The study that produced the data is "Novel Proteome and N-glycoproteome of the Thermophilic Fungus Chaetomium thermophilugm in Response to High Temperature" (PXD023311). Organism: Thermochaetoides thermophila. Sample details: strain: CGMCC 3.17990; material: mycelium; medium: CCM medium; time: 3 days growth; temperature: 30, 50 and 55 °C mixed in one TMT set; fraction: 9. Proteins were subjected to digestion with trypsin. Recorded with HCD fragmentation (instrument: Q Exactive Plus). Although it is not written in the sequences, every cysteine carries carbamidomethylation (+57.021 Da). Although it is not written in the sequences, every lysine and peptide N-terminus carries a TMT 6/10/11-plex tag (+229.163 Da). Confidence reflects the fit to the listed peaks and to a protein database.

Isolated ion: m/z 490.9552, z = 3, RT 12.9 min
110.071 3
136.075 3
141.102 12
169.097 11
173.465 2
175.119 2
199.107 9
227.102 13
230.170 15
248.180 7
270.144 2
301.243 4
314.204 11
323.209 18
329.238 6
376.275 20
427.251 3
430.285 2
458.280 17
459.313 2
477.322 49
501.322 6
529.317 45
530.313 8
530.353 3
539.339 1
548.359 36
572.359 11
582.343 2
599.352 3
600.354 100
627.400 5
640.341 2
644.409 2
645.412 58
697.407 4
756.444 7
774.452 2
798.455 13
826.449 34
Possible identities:
- VEAAPEPATK (0.99)
Mods: only the fixed ones
Backbone bonds with an ion: 9 of 9
Peak identities: 376.275: y1 +K; 477.322: y2 +T; 548.359: y3 +A; 645.412: y4 +P; 323.209: y4^2; 774.452: y5 +E; 329.238: b1 +V; 458.280: b2 +E; 529.317: b3 +A; 600.354: b4 +A; 697.407: b5 +P; 826.449: b6 +E; 459.313: y2-H2O; 530.353: y3-H2O; 627.400: y4-H2O; 314.204: y4-H2O^2; 756.444: y5-H2O; 427.251: y6-H2O^2; 582.343: b4-H2O; 301.243: a1; 430.285: a2; 501.322: a3; 572.359: a4; 798.455: a6; 141.102: AP-CO internal; 169.097: AP internal; 199.107: PE-CO internal; 227.102: PE internal; 270.144: PAT internal; 230.170: cleaved tag